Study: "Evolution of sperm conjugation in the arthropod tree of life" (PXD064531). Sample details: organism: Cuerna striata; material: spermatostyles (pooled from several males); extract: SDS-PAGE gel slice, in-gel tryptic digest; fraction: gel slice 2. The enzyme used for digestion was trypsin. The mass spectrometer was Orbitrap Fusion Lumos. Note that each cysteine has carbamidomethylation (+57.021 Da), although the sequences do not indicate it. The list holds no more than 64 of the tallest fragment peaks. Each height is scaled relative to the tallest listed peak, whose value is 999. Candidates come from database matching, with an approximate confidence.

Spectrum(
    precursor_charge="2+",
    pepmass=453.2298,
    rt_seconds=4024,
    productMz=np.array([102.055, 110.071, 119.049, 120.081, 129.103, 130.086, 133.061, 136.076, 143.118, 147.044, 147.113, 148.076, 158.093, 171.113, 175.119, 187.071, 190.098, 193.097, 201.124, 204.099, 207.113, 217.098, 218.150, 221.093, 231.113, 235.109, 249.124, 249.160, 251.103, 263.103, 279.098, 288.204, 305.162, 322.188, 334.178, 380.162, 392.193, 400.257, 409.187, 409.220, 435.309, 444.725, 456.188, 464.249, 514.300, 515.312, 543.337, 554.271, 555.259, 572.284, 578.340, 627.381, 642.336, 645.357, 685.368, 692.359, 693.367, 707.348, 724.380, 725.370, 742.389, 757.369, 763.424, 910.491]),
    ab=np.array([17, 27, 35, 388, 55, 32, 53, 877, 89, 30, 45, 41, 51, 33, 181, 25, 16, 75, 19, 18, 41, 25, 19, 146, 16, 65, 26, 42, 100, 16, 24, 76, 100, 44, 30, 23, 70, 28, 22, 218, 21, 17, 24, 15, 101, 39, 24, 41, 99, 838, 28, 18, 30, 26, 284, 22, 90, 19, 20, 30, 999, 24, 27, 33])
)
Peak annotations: 175.119 (y1 +R), 322.188 (y2 +F), 409.220 (y3 +S), 572.284 (y4 +Y), 685.368 (y5 +I), 742.389 (y6 +G), 221.093 (b2 +YG), 334.178 (b3 +I), 158.093 (y1-NH3), 305.162 (y2-NH3), 392.193 (y3-NH3), 554.271 (y4-H2O), 555.259 (y4-NH3), 724.380 (y6-H2O), 725.370 (y6-NH3), 193.097 (a2), 143.118 (internal-GI-CO), 171.113 (internal-GI), 207.113 (internal-SF-CO), 217.098 (internal-SF-H2O), 235.109 (internal-SF), 251.103 (internal-YS), 120.081 (imm. F), 136.076 (imm. Y)
Putative peptide: YGIYSFR (0.99)
PTMs: none | Mass error: +0.8 ppm | Bonds covered: 6 of 6 | Protein match: protein-tyrosine-phosphatase (g.37799, A0A1B6FLS9) | Protein positions: 379-385 | Measured neutral mass: 904.445 Da